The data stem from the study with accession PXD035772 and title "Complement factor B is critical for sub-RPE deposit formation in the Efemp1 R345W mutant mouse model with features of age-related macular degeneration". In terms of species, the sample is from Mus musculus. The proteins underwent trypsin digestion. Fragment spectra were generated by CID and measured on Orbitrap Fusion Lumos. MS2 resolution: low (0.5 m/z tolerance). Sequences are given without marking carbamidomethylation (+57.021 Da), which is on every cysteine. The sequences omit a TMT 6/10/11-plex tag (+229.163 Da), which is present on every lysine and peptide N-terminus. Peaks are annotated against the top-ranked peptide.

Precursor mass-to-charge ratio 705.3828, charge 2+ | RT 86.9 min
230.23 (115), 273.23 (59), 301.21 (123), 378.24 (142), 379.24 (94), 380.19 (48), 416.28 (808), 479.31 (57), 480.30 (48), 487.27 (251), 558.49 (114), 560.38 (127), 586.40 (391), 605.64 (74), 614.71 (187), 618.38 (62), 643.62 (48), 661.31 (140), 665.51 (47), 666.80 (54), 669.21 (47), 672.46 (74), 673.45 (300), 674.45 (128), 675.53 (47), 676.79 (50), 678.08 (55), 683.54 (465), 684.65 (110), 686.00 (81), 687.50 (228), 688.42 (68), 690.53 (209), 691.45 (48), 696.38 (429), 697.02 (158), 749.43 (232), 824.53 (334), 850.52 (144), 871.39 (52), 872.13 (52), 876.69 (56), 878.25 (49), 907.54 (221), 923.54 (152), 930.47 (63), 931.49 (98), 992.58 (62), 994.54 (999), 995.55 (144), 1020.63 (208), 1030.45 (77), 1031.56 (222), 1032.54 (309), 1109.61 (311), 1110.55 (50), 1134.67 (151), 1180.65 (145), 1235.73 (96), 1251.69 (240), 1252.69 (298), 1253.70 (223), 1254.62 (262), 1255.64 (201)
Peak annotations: y(5) 560.38, y(6) +T 661.31, y(7) +Y 824.53, y(8) +V 923.54, y(9) +A 994.54, y(10) +D 1109.61, b(1) +A 301.21, b(2) +D 416.28, b(3) +A 487.27, b(4) +V 586.40, b(5) +Y 749.43, b(6) +T 850.52, b(7) +G 907.54, b(8) +L 1020.63, b(9) +N 1134.67, b(10) +T 1235.73, a(1) 273.23, a(8) 992.58, precursor-H2O++ 696.38, y(9) isotope 995.55, y(10) isotope 1110.55
First choice: ADAVYTGLNTR - almost certain
Chemical formula: C58[13C]4H101N16[15N]O20 | Mass error: -0.2 ppm | Intensity explained: 50% | Cleavages seen: 10 of 10 | From protein: High affinity immunoglobulin epsilon receptor subunit gamma (Fcer1g, P20491) | Location: 61-71 | Taxon: Mus musculus | Measured neutral mass: 1408.751 Da | Order not fixed by the main ion series: none